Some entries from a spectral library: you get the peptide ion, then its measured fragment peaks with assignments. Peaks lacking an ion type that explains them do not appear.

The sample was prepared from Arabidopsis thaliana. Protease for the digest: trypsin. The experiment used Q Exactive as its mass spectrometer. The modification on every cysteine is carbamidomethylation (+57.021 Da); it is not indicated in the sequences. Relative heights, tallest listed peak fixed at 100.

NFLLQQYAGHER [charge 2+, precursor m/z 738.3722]
110.072 (62%) = H immonium
120.081 (93%) = F immonium
136.076 (53%) = Y immonium
175.119 (51%) = y1
234.124 (96%) = a2
262.118 (100%) = b2
375.202 (83%) = b3
569.280 (38%) = y5
732.331 (40%) = y6
860.393 (74%) = y7
988.447 (85%) = y8
1101.528 (84%) = y9
Assignment confidence: confident

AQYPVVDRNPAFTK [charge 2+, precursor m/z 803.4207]
129.102 (17%) = y1-H2O
130.086 (8%) = y1-NH3
136.076 (13%) = Y immonium
147.113 (16%) = y1
183.076 (19%) = b2-NH3
200.103 (100%) = b2
248.160 (14%) = y2
606.313 (11%) = b11++
622.343 (42%) = y11++
703.874 (29%) = y12++
1047.560 (10%) = y9
1146.626 (10%) = y10
1243.682 (72%) = y11
1358.670 (12%) = b12
1406.748 (18%) = y12
Assignment confidence: confident

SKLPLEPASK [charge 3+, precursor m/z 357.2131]
74.061 (12%) = y1++
84.045 (15%) = E-H2O immonium
84.081 (26%) = K-NH3 immonium
86.097 (100%) = L/I immonium
102.055 (21%) = E immonium
129.102 (28%) = y1-H2O
130.086 (7%) = y1-NH3
147.112 (12%) = y1
199.108 (5%) = b2-NH3
201.621 (11%) = y4++
216.134 (9%) = b2
234.144 (15%) = y2
305.184 (6%) = y3
311.207 (5%) = b3-H2O
329.219 (9%) = b3
402.233 (18%) = y4
426.272 (6%) = b4
539.356 (6%) = b5
Assignment confidence: confident

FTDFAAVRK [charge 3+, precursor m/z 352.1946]
74.060 (5%) = y1++
84.081 (4%) = K-NH3 immonium
88.040 (3%) = D immonium
120.081 (100%) = F immonium
129.102 (5%) = y1-H2O
130.086 (3%) = y1-NH3
147.113 (3%) = y1
189.085 (5%) = int TD-CO
191.117 (2%) = int FA-CO
217.080 (8%) = int TD
219.112 (2%) = int FA
221.128 (6%) = a2
235.107 (12%) = int DF-CO
237.163 (2%) = y4++
249.123 (2%) = b2
263.101 (5%) = int DF
303.214 (2%) = y2
346.140 (2%) = b3-H2O
346.215 (6%) = y6++
364.149 (5%) = b3
402.284 (5%) = y3
403.726 (3%) = y7++
454.255 (3%) = y8++
473.318 (14%) = y4
544.355 (17%) = y5
691.423 (9%) = y6
806.446 (2%) = y7
Assignment confidence: confident